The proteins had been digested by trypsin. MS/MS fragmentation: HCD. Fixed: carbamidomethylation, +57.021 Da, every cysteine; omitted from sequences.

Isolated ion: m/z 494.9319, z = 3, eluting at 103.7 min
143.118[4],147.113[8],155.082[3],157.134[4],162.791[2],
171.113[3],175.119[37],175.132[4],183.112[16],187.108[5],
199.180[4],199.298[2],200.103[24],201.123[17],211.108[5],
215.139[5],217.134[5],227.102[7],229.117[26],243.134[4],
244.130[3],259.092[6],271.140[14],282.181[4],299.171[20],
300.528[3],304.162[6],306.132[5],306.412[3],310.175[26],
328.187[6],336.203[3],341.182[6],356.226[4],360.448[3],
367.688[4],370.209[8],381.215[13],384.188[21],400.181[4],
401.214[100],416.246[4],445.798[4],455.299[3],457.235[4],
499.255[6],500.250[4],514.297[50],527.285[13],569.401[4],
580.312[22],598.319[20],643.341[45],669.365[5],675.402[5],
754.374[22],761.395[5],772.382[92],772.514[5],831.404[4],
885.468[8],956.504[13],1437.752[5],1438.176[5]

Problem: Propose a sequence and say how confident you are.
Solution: EVVAQAIEELPER
Estimated confidence: 99%

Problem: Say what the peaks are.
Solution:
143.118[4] internal-VA-CO,147.113[8] ?,155.082[3] ?,157.134[4] ?,162.791[2] ?,
171.113[3] internal-VA,175.119[37] y1,175.132[4] ?,183.112[16] ?,187.108[5] ?,
199.180[4] ?,199.298[2] ?,200.103[24] internal-AQ,201.123[17] a2,211.108[5] b2-H2O,
215.139[5] internal-IE-CO,217.134[5] ?,227.102[7] internal-PE,229.117[26] b2,243.134[4] internal-IE,
244.130[3] ?,259.092[6] internal-EE,271.140[14] internal-AQA,282.181[4] ?,299.171[20] internal-VAQ,
300.528[3] ?,304.162[6] y2,306.132[5] ?,306.412[3] ?,310.175[26] b3-H2O,
328.187[6] b3,336.203[3] ?,341.182[6] ?,356.226[4] ?,360.448[3] ?,
367.688[4] ?,370.209[8] internal-VAQA,381.215[13] b4-H2O,384.188[21] y3-NH3,400.181[4] ?,
401.214[100] y3,416.246[4] ?,445.798[4] ?,455.299[3] ?,457.235[4] ?,
499.255[6] ?,500.250[4] ?,514.297[50] y4,527.285[13] b5,569.401[4] ?,
580.312[22] b6-H2O,598.319[20] b6,643.341[45] y5,669.365[5] ?,675.402[5] ?,
754.374[22] y6-H2O,761.395[5] ?,772.382[92] y6,772.514[5] ?,831.404[4] ?,
885.468[8] y7,956.504[13] y8,1437.752[5] ?,1438.176[5] ?

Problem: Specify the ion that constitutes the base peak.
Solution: That peak, m/z 401.214, is y3: the last 3 residues (PER), charge 1+.